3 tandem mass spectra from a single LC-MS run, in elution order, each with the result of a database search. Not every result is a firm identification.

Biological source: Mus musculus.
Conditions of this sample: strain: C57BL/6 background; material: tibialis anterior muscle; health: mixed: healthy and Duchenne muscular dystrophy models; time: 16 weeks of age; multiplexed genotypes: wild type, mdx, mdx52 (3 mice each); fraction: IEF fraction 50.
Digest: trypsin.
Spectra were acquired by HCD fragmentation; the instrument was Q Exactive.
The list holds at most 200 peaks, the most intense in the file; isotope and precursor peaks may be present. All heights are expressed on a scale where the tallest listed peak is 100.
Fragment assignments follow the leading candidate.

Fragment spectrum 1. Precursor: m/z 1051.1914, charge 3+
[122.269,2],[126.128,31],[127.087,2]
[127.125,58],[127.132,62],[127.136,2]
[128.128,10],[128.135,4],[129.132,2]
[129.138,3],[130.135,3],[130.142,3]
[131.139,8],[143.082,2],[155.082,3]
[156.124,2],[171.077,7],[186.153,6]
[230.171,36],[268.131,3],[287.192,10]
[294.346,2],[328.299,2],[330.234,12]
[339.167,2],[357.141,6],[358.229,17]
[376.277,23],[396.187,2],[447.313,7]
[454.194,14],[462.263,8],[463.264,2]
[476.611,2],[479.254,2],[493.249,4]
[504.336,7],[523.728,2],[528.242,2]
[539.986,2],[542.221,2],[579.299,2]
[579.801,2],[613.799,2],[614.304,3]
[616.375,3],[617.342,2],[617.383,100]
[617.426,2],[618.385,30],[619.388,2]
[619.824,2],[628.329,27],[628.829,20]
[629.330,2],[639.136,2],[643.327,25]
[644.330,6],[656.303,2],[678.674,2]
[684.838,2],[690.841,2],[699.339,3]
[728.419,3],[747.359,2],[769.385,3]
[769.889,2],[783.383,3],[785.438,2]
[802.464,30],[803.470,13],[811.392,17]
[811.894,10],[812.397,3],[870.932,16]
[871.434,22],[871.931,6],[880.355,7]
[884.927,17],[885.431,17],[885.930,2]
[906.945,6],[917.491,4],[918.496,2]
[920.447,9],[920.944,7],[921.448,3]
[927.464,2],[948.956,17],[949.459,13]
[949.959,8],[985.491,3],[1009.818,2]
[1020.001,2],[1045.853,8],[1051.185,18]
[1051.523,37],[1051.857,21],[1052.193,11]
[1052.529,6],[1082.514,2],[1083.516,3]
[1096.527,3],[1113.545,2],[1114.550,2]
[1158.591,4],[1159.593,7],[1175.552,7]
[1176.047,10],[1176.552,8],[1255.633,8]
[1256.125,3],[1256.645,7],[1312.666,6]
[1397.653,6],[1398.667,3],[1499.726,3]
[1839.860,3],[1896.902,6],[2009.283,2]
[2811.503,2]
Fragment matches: {"376.277": "y1 +K(+229.16)", "447.313": "y2 +A", "504.336": "y3 +G", "617.383": "y4 +P(+15.99)", "802.464": "y6 +GQ", "917.491": "y7 +D", "1158.591": "y10 +P(+15.99)GA", "628.329": "y11²⁺ +P", "1312.666": "y12 +G", "1020.001": "y20²⁺", "1397.653": "y28²⁺", "287.192": "b1 +(+229.16)-G", "358.229": "b2 +A", "643.327": "b5 +P(+15.99)GD", "985.491": "b8 +RGE", "493.249": "b8²⁺", "1113.545": "b10 +AG", "690.841": "b13²⁺ +PP(+15.99)G", "747.359": "b14²⁺ +P(+15.99)", "811.392": "b16²⁺ +AG", "884.927": "b17²⁺ +F", "920.447": "b18²⁺ +A", "1896.902": "b19 +G", "948.956": "b19²⁺", "1082.514": "b22²⁺ +PP(+15.99)G", "1175.552": "b24²⁺ +AD", "728.419": "y5-NH3", "785.438": "y6-NH3", "1096.527": "b10-NH3", "330.234": "a2", "1051.185": "prec³⁺", "127.087": "int GP-CO", "143.082": "int P(+15.99)G-CO", "155.082": "int GP", "171.077": "int P(+15.99)G", "268.131": "int GPP(+15.99)", "339.167": "int AGPP(+15.99)", "357.141": "int AP(+15.99)GD", "454.194": "int PP(+15.99)GAD", "542.221": "int P(+15.99)GADGQ", "230.171": "tag ion", "126.128": "reporter ion", "127.125": "reporter ion", "127.132": "reporter ion", "127.136": "reporter ion", "128.128": "reporter ion", "128.135": "reporter ion", "129.132": "reporter ion", "129.138": "reporter ion", "130.135": "reporter ion", "130.142": "reporter ion", "131.139": "reporter ion", "618.385": "y4 iso1", "619.388": "y4 iso2", "628.829": "y11²⁺ iso1", "629.330": "y11²⁺ iso2", "644.330": "b5 iso1", "803.470": "y6 iso1", "811.894": "b16²⁺ iso1", "812.397": "b16²⁺ iso2", "885.431": "b17²⁺ iso1", "885.930": "b17²⁺ iso2", "918.496": "y7 iso1", "920.944": "b18²⁺ iso1", "921.448": "b18²⁺ iso2", "949.459": "b19²⁺ iso1", "949.959": "b19²⁺ iso2", "1051.523": "prec³⁺ iso1", "1051.857": "prec³⁺ iso2", "1052.193": "prec³⁺ iso3", "1114.550": "b10 iso1", "1176.047": "b24²⁺ iso1", "1176.552": "b24²⁺ iso2"}
Likeliest peptide: (+229.16)-GAP(+15.99)GDRGEAGPP(+15.99)GP(+15.99)AGFAGPP(+15.99)GADGQP(+15.99)GAK(+229.16)
How sure: doubtful
Lower-ranked matches: (+229.16)-GAP(+15.99)GDRGEAGP(+15.99)P(+15.99)GPAGFAGPP(+15.99)GADGQP(+15.99)GAK(+229.16) [doubtful]; (+229.16)-GAP(+15.99)GDRGEAGP(+15.99)PGP(+15.99)AGFAGPP(+15.99)GADGQP(+15.99)GAK(+229.16) [doubtful]

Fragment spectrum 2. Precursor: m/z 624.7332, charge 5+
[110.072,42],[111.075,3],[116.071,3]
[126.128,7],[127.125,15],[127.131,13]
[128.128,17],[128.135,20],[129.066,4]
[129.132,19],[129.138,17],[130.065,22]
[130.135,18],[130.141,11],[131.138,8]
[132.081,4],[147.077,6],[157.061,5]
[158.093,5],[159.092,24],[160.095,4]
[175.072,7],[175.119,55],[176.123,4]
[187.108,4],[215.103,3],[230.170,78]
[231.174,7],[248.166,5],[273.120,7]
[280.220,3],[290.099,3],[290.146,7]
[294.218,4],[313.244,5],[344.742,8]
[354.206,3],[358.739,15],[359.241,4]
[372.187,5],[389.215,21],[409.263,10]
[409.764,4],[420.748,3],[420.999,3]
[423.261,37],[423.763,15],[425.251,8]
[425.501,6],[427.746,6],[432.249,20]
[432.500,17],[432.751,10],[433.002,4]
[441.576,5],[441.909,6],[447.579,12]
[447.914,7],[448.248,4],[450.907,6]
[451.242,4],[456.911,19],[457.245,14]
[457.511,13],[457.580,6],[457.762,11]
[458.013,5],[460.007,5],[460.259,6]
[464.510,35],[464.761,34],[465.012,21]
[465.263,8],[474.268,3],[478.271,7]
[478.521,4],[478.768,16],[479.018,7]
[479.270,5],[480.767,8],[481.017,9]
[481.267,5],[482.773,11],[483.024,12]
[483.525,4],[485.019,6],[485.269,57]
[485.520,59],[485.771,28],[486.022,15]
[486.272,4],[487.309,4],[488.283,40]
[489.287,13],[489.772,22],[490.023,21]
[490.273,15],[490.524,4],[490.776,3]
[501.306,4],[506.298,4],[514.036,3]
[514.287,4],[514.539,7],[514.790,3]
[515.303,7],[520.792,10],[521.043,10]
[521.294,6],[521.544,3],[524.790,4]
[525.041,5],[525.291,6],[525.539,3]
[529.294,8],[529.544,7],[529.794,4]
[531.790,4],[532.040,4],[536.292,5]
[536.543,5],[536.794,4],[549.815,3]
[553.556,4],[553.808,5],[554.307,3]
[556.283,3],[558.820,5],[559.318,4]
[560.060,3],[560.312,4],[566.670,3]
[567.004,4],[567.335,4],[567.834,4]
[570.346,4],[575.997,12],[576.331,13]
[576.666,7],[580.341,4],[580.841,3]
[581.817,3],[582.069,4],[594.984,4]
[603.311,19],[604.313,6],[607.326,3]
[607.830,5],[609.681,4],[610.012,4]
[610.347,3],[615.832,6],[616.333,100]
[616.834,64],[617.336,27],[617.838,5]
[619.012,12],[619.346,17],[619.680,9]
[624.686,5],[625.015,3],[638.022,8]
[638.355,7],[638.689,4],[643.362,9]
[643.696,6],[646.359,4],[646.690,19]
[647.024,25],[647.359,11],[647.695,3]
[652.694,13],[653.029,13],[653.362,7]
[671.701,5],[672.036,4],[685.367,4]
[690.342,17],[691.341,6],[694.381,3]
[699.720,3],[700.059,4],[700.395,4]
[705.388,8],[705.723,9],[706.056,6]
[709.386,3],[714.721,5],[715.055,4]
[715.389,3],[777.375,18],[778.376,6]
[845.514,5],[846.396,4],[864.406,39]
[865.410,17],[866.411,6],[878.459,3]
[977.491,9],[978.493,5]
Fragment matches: {"175.119": "y1 +R", "290.146": "y2 +D", "389.215": "y3 +V", "488.283": "y4 +V", "603.311": "y5 +D", "690.342": "y6 +S", "777.375": "y7 +S", "864.406": "y8 +S", "977.491": "y9 +L", "294.218": "b1²⁺ +(+229.16)-K(+229.16)", "358.739": "b2²⁺ +E", "845.514": "b3 +E", "423.261": "b3²⁺", "515.303": "b5²⁺ +PS", "558.820": "b6²⁺ +S", "616.333": "b7²⁺ +D", "456.911": "b8³⁺ +H", "575.997": "b9³⁺ +K(+229.16)", "619.012": "b10³⁺ +E", "652.694": "b11³⁺ +T", "714.721": "b12³⁺ +W", "158.093": "y1-NH3", "273.120": "y2-NH3", "372.187": "y3-NH3", "846.396": "y8-H2O", "506.298": "b5-H2O²⁺", "549.815": "b6-H2O²⁺", "607.326": "b7-H2O²⁺", "147.077": "int SS-CO", "157.061": "int SS-H2O", "175.072": "int SS", "187.108": "int DV-CO", "215.103": "int DV", "290.099": "int SSD", "487.309": "int K(+229.16)E", "610.347": "int DHK(+229.16)", "110.072": "immonium H", "159.092": "immonium W", "230.170": "tag ion", "126.128": "reporter ion", "127.125": "reporter ion", "127.131": "reporter ion", "128.128": "reporter ion", "128.135": "reporter ion", "129.132": "reporter ion", "129.138": "reporter ion", "130.135": "reporter ion", "130.141": "reporter ion", "131.138": "reporter ion", "111.075": "immonium H iso1", "160.095": "immonium W iso1", "176.123": "y1 iso1", "231.174": "tag ion iso1", "359.241": "b2²⁺ iso1", "423.763": "b3²⁺ iso1", "457.245": "b8³⁺ iso1", "457.580": "b8³⁺ iso2", "489.287": "y4 iso1", "559.318": "b6²⁺ iso1", "576.331": "b9³⁺ iso1", "576.666": "b9³⁺ iso2", "604.313": "y5 iso1", "607.830": "b7-H2O²⁺ iso1", "616.834": "b7²⁺ iso1", "617.336": "b7²⁺ iso2", "617.838": "b7²⁺ iso3", "619.346": "b10³⁺ iso1", "619.680": "b10³⁺ iso2", "653.029": "b11³⁺ iso1", "653.362": "b11³⁺ iso2", "691.341": "y6 iso1", "715.055": "b12³⁺ iso1", "715.389": "b12³⁺ iso2", "778.376": "y7 iso1", "865.410": "y8 iso1", "866.411": "y8 iso2", "978.493": "y9 iso1"}
Likeliest peptide: (+229.16)-K(+229.16)EEPSSDHK(+229.16)ETWLSSSDVVDR picked at isotope +1
How sure: confident

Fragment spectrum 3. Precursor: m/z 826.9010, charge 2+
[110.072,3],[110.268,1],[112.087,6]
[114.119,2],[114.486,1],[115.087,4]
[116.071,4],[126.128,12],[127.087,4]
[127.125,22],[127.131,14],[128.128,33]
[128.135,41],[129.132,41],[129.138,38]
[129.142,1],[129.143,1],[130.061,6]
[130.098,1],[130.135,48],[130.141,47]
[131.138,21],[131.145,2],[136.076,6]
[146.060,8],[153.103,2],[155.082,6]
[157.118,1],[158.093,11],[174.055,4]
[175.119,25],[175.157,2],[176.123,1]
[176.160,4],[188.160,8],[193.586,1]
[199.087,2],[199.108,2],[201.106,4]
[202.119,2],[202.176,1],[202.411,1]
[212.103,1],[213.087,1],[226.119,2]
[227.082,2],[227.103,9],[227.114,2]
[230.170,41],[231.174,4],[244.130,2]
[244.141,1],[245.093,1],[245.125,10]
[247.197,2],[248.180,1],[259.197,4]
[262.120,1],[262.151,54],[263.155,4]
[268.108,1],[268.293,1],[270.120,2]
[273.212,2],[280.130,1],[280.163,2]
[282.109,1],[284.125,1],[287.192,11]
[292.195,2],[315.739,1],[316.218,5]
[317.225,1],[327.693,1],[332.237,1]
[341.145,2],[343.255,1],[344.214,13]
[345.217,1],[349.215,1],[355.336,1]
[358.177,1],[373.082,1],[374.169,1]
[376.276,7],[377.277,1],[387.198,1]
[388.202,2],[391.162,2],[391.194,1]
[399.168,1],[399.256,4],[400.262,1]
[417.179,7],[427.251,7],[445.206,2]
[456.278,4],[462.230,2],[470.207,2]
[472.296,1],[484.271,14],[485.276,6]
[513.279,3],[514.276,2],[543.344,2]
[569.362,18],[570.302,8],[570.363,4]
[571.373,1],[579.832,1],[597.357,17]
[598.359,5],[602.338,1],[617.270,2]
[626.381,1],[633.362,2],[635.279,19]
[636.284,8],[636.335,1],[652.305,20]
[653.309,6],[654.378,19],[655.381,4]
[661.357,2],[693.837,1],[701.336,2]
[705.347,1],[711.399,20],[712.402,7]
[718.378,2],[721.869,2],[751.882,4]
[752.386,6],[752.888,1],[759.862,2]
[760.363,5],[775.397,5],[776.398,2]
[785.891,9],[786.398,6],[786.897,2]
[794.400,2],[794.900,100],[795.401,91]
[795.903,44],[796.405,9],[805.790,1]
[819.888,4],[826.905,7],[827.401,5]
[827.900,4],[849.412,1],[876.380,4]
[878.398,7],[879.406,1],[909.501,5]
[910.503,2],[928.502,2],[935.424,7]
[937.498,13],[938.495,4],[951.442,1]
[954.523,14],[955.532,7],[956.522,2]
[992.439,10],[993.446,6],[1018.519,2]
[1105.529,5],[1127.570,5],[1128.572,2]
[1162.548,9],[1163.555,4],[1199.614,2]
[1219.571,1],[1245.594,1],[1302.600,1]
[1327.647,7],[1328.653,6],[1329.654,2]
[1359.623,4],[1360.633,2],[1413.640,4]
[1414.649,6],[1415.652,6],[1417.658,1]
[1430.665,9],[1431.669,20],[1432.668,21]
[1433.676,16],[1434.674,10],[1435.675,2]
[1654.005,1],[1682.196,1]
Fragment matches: {"175.119": "y1 +R", "262.151": "y2 +S", "391.194": "y3 +E", "462.230": "y4 +A", "652.305": "y5 +W(+3.99)", "878.398": "y7 +PE", "935.424": "y8 +G", "992.439": "y9 +G", "1105.529": "y10 +L", "1162.548": "y11 +G", "287.192": "b1 +(+229.16)-G", "344.214": "b2 +G", "661.357": "b5 +M(+15.99)GL", "718.378": "b6 +G", "775.397": "b7 +G", "158.093": "y1-NH3", "244.141": "y2-H2O", "245.125": "y2-NH3", "374.169": "y3-NH3", "445.206": "y4-NH3", "635.279": "y5-NH3", "1245.594": "y12-CH4SO", "1302.600": "y13-CH4SO", "427.251": "b3-CH4SO", "484.271": "b4-CH4SO", "597.357": "b5-CH4SO", "654.378": "b6-CH4SO", "711.399": "b7-CH4SO", "937.498": "b9-CH4SO", "1127.570": "b10-CH4SO", "1327.647": "b12-CH4SO", "259.197": "a1", "316.218": "a2", "633.362": "a5", "794.900": "prec-CH4SO²⁺", "826.905": "prec²⁺", "212.103": "int GGP", "284.125": "int GPE", "341.145": "int GGPE", "391.162": "int EW(+3.99)A", "399.168": "int PEW(+3.99)-H2O", "417.179": "int PEW(+3.99)", "112.087": "immonium R-NH3", "230.170": "tag ion", "126.128": "reporter ion", "127.125": "reporter ion", "127.131": "reporter ion", "128.128": "reporter ion", "128.135": "reporter ion", "129.132": "reporter ion", "129.138": "reporter ion", "129.142": "reporter ion", "129.143": "reporter ion", "130.135": "reporter ion", "130.141": "reporter ion", "131.138": "reporter ion", "131.145": "reporter ion", "176.123": "y1 iso1", "231.174": "tag ion iso1", "263.155": "y2 iso1", "345.217": "b2 iso1", "485.276": "b4-CH4SO iso1", "598.359": "b5-CH4SO iso1", "636.284": "y5-NH3 iso1", "653.309": "y5 iso1", "655.381": "b6-CH4SO iso1", "712.402": "b7-CH4SO iso1", "776.398": "b7 iso1", "795.401": "prec-CH4SO²⁺ iso1", "795.903": "prec-CH4SO²⁺ iso2", "796.405": "prec-CH4SO²⁺ iso3", "827.401": "prec²⁺ iso1", "827.900": "prec²⁺ iso2", "879.406": "y7 iso1", "938.495": "b9-CH4SO iso1", "993.446": "y9 iso1", "1128.572": "b10-CH4SO iso1", "1163.555": "y11 iso1", "1328.653": "b12-CH4SO iso1", "1329.654": "b12-CH4SO iso2"}
Likeliest peptide: (+229.16)-GGM(+15.99)GLGGPEW(+3.99)AESR
How sure: fairly confident